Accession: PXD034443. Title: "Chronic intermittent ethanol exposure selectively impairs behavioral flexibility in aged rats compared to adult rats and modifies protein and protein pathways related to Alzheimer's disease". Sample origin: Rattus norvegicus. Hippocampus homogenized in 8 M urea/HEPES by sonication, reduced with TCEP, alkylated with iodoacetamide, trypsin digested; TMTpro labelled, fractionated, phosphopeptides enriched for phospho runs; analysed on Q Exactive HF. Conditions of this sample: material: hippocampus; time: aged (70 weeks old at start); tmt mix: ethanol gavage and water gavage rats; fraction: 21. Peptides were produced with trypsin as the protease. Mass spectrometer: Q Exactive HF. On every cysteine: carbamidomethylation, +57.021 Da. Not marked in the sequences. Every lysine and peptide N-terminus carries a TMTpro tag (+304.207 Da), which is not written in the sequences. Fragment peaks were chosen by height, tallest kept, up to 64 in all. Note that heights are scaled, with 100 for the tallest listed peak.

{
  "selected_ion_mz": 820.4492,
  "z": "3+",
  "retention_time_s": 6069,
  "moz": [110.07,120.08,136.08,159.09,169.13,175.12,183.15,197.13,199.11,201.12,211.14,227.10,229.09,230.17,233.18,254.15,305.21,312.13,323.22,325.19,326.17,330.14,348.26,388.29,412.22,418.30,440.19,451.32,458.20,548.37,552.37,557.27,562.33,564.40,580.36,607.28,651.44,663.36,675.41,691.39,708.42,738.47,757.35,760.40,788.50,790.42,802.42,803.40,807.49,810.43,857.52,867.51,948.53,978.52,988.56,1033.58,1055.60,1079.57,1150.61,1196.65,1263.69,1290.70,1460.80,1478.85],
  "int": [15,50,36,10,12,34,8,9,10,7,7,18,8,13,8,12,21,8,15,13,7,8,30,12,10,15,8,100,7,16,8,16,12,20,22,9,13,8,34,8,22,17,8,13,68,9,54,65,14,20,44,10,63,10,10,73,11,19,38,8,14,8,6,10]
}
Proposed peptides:
1) WALLCMALYPEVQEK | confident, 99%
Modified residues: only the fixed ones
Calculated monoisotopic mass: 2458.3250 Da
Intensity explained: 46%
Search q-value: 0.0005
Measured neutral mass: 2458.326 Da
Fragment matches: 451.32 (y1), 580.36 (y2), 708.42 (y3), 807.49 (y4), 1033.58 (y6), 1196.65 (y7), 562.33 (b2), 675.41 (b3), 788.50 (b4), 948.53 (b5), 1079.57 (b6), 1150.61 (b7), 1263.69 (b8), 691.39 (y3-NH3), 199.11 (int(PE-CO)), 227.10 (int(PE)), 326.17 (int(PEV)), 136.08 (imm. Y), 159.09 (imm. W), 305.21 (cleaved tag)